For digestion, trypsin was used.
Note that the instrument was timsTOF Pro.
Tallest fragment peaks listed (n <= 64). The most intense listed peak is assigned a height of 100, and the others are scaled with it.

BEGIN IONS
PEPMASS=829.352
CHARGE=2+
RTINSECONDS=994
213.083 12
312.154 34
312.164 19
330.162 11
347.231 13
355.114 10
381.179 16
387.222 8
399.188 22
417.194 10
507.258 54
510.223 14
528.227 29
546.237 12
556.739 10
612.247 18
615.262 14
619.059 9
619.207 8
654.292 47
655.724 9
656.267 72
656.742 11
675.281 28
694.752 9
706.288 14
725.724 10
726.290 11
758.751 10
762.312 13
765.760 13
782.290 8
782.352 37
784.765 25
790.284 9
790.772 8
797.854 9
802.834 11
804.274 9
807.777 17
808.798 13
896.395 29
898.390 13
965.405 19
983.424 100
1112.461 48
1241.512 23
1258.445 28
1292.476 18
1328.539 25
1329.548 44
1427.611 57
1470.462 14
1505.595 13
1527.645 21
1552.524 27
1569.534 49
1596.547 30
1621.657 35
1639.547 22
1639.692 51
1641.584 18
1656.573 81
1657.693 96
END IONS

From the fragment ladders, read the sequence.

Precursor m/z = 829.352, charge = 2+, neutral mass = 1656.689 Da.

y ladder as read from the C-terminus, with water plus a proton (19.018) as the base:
y? 347.231: +328.213 = an unresolved gap
y? 507.258: +160.027 = C(+57.02)
y? 654.292: +147.034 = M(+15.99)
y? 782.352: +128.060 = Q
y? 896.395: +114.043 = N
y? 983.424: +87.029 = S
y? 1112.461: +129.037 = E
y? 1241.512: +129.051 = E
y? 1328.539: +87.027 = S
y? 1427.611: +99.072 = V
From the last y ion up to MH+: 230.09 = a gap that fits E + T (order open)

b series | from N-terminus | start H+ (1.007):
b? 330.162: +329.155 = an unresolved gap
b? 417.194: +87.032 = S
b? 546.237: +129.043 = E
b? 675.281: +129.044 = E
b? 762.312: +87.031 = S

Reading, N- to C-terminus: [230.09 Da]VSEESNQM(ox)C(cam)[328.213 Da] (unresolved stretches are given as masses).

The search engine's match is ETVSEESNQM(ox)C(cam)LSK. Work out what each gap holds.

230.09 Da is ET, whose residues add up to 230.090.
328.213 Da is LSK, whose residues add up to 328.211.
Its calculated mass is 1656.697 Da, and the precursor gives 1656.689.

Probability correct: 99%
Peak labels:
ion	m/z
y8+	983.424
precursor+	1657.693
y11-NH3++	656.267
y12+	1427.611
y4+	507.258
y9+	1112.461
y5+	654.292
y6+	782.352
b3-H2O+	312.154
y7+	896.395
b5-H2O+	528.227
b6+	675.281
y11+	1328.539
y10+	1241.512
b4-H2O+	399.188
y8-H2O+	965.405
y10-H2O++	612.247
y3+	347.231
b7+	762.312
b5+	546.237
b2-H2O+	213.083
b3+	330.162
b4+	417.194
y9++	556.739